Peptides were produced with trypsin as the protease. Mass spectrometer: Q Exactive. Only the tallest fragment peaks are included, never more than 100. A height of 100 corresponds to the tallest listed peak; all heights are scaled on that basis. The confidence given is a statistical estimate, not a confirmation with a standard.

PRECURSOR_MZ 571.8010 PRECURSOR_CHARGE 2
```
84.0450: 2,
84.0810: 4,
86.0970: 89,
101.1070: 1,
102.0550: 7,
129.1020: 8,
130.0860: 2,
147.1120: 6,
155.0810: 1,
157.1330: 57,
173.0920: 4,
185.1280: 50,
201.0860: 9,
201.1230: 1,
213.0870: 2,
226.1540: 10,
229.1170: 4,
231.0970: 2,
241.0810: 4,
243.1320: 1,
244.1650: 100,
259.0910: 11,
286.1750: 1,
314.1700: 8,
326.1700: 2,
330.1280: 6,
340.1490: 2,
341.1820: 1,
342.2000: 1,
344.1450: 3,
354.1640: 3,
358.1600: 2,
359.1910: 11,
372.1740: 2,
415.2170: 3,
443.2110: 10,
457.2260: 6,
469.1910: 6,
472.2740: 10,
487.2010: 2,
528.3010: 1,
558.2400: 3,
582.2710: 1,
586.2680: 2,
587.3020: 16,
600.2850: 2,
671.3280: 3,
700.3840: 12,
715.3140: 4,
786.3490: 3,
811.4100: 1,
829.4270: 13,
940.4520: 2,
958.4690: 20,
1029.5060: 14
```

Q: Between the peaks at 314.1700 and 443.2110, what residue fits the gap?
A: gap=129.0410; residue=glutamate (E); residue mass=129.0426

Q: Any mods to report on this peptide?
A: No modifications to list.

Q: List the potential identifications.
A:
  LAEEIDIDPK | 0.99

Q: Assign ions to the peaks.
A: imm. E-H2O = 84.05 | imm. K-NH3 = 84.08 | imm. L/I = 86.10 | imm. K = 101.11 | imm. E = 102.06 | y(1)-H2O = 129.10 | y(1)-NH3 = 130.09 | y(1) = 147.11 | a(2) = 157.13 | int. AE-CO = 173.09 | b(2) = 185.13 | int. AE = 201.09 | int. ID-CO = 201.12 | int. DP = 213.09 | y(2)-H2O = 226.15 | int. ID = 229.12 | int. EE-CO = 231.10 | int. EE-H2O = 241.08 | int. EI = 243.13 | y(2) = 244.17 | int. EE = 259.09 | a(3) = 286.18 | b(3) = 314.17 | int. IDP = 326.17 | int. AEE = 330.13 | int. EID-H2O = 340.15 | y(3)-H2O = 341.18 | int. IDI = 342.20 | int. DID = 344.15 | int. EEI-H2O = 354.16 | int. EID = 358.16 | y(3) = 359.19 | int. EEI = 372.17 | y(7)++ = 415.22 | b(4) = 443.21 | int. IDID = 457.23 | y(4) = 472.27 | int. EEID = 487.20 | y(5) = 587.30 | b(6) = 671.33 | y(6) = 700.38 | y(7)-H2O = 811.41 | y(7) = 829.43 | y(8)-H2O = 940.45 | y(8) = 958.47 | y(9) = 1029.51

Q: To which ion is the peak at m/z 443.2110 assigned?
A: The ion b(4) accounts for m/z 443.2110: the first 4 residues (LAEE), charge 1+.

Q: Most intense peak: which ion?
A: m/z 244.1650 is assigned as y(2), that is, the last 2 residues (PK), charge 1+.

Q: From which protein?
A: Transcription termination factor MTERF9, chloroplastic (MTERF9, Q9FM80), residues 174 to 183; number of other genes with the same peptide: 3.